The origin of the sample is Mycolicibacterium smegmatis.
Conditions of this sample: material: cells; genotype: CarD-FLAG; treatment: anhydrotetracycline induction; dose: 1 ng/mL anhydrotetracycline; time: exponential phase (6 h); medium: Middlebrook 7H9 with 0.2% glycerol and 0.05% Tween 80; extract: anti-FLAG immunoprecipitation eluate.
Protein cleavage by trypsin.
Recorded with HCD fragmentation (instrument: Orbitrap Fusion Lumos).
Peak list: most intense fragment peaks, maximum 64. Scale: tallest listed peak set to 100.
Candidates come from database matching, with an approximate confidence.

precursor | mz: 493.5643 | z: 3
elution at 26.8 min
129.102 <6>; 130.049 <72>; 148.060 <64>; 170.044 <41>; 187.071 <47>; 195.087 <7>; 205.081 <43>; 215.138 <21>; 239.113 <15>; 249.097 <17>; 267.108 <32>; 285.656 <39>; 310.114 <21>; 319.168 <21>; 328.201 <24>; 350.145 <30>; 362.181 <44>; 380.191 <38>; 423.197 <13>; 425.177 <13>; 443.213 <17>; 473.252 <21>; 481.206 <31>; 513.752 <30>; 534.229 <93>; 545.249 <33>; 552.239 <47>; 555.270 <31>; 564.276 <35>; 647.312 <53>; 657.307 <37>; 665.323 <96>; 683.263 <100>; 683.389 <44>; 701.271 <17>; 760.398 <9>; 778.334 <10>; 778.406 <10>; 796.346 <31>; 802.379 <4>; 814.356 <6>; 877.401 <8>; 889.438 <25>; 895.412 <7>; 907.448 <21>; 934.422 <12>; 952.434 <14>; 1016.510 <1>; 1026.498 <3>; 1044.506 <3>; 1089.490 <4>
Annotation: y1 at 148.06, y2 at 205.08, y6 at 701.27, y7 at 814.36, b3 at 380.19, b5 at 552.24, b6 at 665.32, b7 at 778.41, b8 at 907.45, b9 at 1044.51, y1-H2O at 130.05, y2-H2O at 187.07, y6-H2O at 683.26, y7-H2O at 796.35, b3-H2O at 362.18, b5-H2O at 534.23, b6-H2O at 647.31, b7-H2O at 760.40, b8-H2O at 889.44, b9-H2O at 1026.50, b9-H2O²⁺ at 513.75, b10-H2O²⁺ at 564.28, b12-H2O²⁺ at 657.31, a2 at 215.14, a9 at 1016.51, internal HG at 195.09, internal HT at 239.11, internal EH-H2O at 249.10, internal EH at 267.11, internal HGD at 310.11, internal IHGD at 423.20, internal HTEG at 425.18
Possible peptides:
- EIHGDLLEHTEGE (prob. 95%)
Chemical formula: C62H95N17O25
Calculated monoisotopic mass: 1477.6685 Da
Mass error: +1.7 ppm
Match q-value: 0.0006
Organism: Mycolicibacterium smegmatis
Order not shown by the fragments: E1-H3, G4-D5, T10-E11